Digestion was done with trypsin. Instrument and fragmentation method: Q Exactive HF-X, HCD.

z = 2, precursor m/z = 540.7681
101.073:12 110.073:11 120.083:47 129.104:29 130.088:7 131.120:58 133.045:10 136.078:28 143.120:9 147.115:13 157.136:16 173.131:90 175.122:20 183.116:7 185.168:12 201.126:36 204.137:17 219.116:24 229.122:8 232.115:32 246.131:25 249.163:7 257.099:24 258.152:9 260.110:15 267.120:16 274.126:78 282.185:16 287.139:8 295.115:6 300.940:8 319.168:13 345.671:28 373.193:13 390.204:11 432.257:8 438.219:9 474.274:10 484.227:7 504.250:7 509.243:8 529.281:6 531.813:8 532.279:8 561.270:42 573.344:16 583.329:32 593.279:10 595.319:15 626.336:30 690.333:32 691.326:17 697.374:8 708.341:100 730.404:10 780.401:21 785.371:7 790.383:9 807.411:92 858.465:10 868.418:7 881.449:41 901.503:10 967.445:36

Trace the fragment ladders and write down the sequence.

The precursor, m/z 540.7681 with charge state 2+, has neutral mass 1079.522 Da.

The y ions, taken from the C-terminus, build up from water plus a proton (19.018):
y1 147.115: +128.097 = K
y3 390.204: +243.089 = possibly D + Q, or E + N, or G + W (order not shown)
y4 504.250: +114.046 = N
y5 561.270: +57.020 = G
y6 708.341: +147.071 = F
y7 807.411: +99.070 = V
y8 967.445: +160.034 = C(+57.02)
Interval from the last y ion to the full peptide (MH+): 113.08 = L/I

b series read N-terminus first; origin at a proton (1.007):
b2 274.126: +273.119 = possibly C(+57.02) + L/I, or S + W (order not shown)
b3 373.193: +99.067 = V

What the steps support is LC(+57.02)VFGN[243.089]K; they leave the rest open. Read L as L or I.

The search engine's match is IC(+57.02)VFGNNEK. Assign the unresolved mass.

NE weighs 243.086, for the gap of 243.089.
Calculated mass 1079.507 Da; observed 1079.522 Da.

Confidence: confident
Annotated peaks: 120.083 [F immonium]; 129.104 [y1-H2O]; 130.088 [y1-NH3]; 133.045 [C(cam) immonium]; 147.115 [y1]; 232.115 [int(C(+57.02)V-CO)]; 246.131 [a2]; 258.152 [y2-H2O]; 260.110 [int(C(+57.02)V)]; 274.126 [b2]; 345.671 [y6-H2O(2+)]; 373.193 [b3]; 390.204 [y3]; 484.227 [y8(2+)]; 504.250 [y4]; 561.270 [y5]; 690.333 [y6-H2O]; 708.341 [y6]; 790.383 [y7-NH3]; 807.411 [y7]; 967.445 [y8]